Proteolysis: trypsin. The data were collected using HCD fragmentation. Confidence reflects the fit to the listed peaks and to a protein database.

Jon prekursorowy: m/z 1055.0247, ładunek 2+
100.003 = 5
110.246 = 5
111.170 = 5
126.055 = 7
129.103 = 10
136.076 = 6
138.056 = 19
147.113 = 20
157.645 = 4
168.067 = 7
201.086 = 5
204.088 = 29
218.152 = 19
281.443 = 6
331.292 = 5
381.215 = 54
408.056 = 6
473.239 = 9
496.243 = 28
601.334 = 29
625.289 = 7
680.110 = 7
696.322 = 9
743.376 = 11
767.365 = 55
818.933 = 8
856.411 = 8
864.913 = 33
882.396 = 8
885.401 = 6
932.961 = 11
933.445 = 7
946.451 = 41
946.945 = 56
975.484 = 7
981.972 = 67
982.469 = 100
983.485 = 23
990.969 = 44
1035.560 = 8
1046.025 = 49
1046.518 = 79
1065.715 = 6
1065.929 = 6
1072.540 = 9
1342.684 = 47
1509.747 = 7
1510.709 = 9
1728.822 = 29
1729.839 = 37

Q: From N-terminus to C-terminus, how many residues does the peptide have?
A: Its length is 18 residues.

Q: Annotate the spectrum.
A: 982.47 = y_17-NH3 2+, 1046.52 = precursor-NH3 2+, 981.97 = b_17 2+, 946.95 = b_16 2+ 13C, 767.37 = y_7, 381.22 = y_3, 1046.03 = precursor-H2O 2+, 1342.68 = b_11, 990.97 = y_17 2+, 946.45 = b_16 2+, 1729.84 = b_15 13C, 864.91 = b_15 2+, 601.33 = b_5, 1728.82 = b_15, 496.24 = y_4, 147.11 = y_1, 218.15 = y_2, 129.10 = y_1-H2O, 696.32 = y_6, 473.24 = b_4, 882.40 = y_8, 856.41 = b_15-NH3 2+, 625.29 = y_5, 136.08 = imm Y, 201.09 = AE internal

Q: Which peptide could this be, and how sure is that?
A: KSQEKPREIMDAAEDYAK
P(correct): 0.99
Close rivals: none found

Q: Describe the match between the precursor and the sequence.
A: Calculated m/z: 1055.0177; error: +6.6 ppm.

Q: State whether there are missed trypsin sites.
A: missed=2; after K1 and R7.

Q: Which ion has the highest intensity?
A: mz=982.469; ion=y_17-NH3 2+; description=the last 17 residues (SQEKPREIMDAAEDYAK), charge 2+ after loss of ammonia

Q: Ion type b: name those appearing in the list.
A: b4, b5, b11, b15, b16 and b17.